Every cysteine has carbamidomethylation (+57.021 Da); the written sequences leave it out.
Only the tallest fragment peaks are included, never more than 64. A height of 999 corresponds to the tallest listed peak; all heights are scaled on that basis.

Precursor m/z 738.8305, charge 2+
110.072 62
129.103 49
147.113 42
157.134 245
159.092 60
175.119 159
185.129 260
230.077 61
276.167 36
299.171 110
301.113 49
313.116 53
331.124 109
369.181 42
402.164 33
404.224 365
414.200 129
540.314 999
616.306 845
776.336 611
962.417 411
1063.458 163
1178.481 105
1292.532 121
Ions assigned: y1 +R at 175.119, y2 +T at 276.167, y4 +GA at 404.224, y6 +PD at 616.306, y7 +C at 776.336, y8 +W at 962.417, y9 +T at 1063.458, y10 +D at 1178.481, y11 +N at 1292.532, b2 +LA at 185.129, b3 +N at 299.171, b4 +D at 414.200, a2 at 157.134, ND internal at 230.077, AND internal at 301.113, NDT-H2O internal at 313.116, NDT internal at 331.124, ANDT internal at 402.164, immonium W at 159.092
Assignment: LANDTWCPDGATR [confident, 99%]
Chemical formula: C61H93N19O22S | Calculated mass: 1475.6463 Da | Precursor error: +0.1 ppm | Bond coverage: 9 of 12 | Protein match: AIPR protein (Pden_2090, A1B3T8) | Position in protein: 383-395 | Protein's organism: Paracoccus denitrificans | Order not shown by the fragments: L1-A2, P8-D9, G10-A11

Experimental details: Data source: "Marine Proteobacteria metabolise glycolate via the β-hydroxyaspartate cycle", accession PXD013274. The sample was sourced from Paracoccus denitrificans PD1222. The sample: strain: PD1222; material: cells; time: mid-exponential phase; extract: SDS lysate, tryptic peptides (SP3). The peptides come from proteins digested with trypsin. The peptides were measured on Q Exactive.